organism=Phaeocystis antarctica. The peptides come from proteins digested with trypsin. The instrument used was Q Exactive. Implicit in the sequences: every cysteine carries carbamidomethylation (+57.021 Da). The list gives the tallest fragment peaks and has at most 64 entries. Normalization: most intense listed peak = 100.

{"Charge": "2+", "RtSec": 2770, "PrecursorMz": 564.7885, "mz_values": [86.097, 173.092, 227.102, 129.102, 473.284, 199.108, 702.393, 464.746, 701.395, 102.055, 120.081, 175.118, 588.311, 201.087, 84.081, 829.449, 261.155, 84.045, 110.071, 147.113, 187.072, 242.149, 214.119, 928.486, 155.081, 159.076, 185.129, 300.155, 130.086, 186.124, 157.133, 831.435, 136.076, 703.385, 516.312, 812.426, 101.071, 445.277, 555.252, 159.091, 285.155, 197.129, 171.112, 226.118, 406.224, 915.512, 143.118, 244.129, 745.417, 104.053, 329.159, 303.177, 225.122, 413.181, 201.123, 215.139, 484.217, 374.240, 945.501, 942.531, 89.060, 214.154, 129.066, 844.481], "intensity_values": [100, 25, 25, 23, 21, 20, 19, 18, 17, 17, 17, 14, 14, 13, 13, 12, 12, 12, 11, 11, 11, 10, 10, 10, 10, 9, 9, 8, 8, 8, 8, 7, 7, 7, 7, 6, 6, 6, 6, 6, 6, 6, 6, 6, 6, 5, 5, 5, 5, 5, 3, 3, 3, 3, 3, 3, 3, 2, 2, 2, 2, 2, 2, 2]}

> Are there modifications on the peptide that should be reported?
Nope.

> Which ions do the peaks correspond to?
[(84.045, "imm E-H2O"), (84.081, "imm K-NH3"), (86.097, "imm L/I"), (102.055, "imm E"), (129.102, "y1-H2O+"), (130.086, "y1-NH3+"), (147.113, "y1+"), (159.091, "imm W"), (173.092, "a2+"), (201.087, "b2+"), (244.129, "y2-NH3+"), (261.155, "y2+"), (329.159, "WAA internal"), (374.240, "y3+"), (413.181, "PEW internal"), (445.277, "y4+"), (464.746, "y8++"), (484.217, "PEWA internal"), (516.312, "y5+"), (555.252, "PEWAA internal"), (702.393, "y6+"), (831.435, "y7+"), (928.486, "y8+")]

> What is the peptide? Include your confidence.
AEPEWAALNK - firm